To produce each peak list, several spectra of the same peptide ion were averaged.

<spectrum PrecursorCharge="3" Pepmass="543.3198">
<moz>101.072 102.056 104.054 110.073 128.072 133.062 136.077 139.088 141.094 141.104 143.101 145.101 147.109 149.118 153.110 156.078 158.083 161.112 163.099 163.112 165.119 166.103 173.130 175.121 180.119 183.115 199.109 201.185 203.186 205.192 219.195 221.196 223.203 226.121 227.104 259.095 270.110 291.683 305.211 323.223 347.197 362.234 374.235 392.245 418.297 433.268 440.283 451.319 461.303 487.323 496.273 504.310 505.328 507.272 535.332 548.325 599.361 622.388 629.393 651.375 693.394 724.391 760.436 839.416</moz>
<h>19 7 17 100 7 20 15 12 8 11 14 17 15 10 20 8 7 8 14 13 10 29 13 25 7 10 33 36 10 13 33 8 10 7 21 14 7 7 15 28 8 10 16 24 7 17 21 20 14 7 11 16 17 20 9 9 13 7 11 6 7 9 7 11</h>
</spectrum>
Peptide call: [+304.2054]-GVPAMFVNGK[+304.2054], probable, 90%
Monoisotopic mass: 1626.9377 Da
Explained intensity: 10%
Protein's organism: Escherichia coli
Marked peaks: 104.054 -> immonium M, 305.211 -> whole tag, 362.234 -> b1, 451.319 -> y1, 461.303 -> b2, 622.388 -> y3, 629.393 -> b4, 760.436 -> b5

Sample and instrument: Derived from Escherichia coli. Peptide fragmentation: HCD.